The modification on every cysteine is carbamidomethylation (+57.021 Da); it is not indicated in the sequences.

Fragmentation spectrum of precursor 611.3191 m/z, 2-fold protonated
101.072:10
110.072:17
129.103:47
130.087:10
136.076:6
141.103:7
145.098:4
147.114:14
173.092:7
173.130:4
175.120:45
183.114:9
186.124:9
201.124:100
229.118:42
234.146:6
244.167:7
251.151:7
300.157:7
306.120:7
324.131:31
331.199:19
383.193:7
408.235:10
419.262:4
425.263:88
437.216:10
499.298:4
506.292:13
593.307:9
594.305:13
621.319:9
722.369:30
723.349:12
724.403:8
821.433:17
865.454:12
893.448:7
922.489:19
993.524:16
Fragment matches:
m/z 129.103: y1-H2O
m/z 130.087: y1-NH3
m/z 145.098: internal-AT-CO
m/z 147.114: y1
m/z 173.092: internal-AT
m/z 186.124: internal-GK
m/z 201.124: a2
m/z 229.118: b2
m/z 300.157: b3
m/z 383.193: b4-H2O
m/z 419.262: y4
m/z 506.292: y5
m/z 621.319: y6
m/z 722.369: y7
m/z 821.433: y8
m/z 922.489: y9
m/z 993.524: y10
Possible sequences:
1. DIATVTDSSGKK, 99%
PTMs: none | Chemical formula: C50H88N14O21 | Calculated monoisotopic mass: 1220.6248 Da | Mass error: -1.0 ppm | Backbone bonds with an ion: 8 of 11 | Taxon: Neurospora crassa

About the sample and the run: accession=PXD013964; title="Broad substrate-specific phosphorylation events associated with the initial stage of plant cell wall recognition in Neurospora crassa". organism=Neurospora crassa. Conditions of this sample: strain: FGSC 2489; genotype: wild type; medium: Vogel's salts, pre-grown on 2% sucrose; treatment: D-xylose; dose: 2 mM; time: 2 minute. The protein sample was treated with trypsin for digestion. Instrument used: Q Exactive.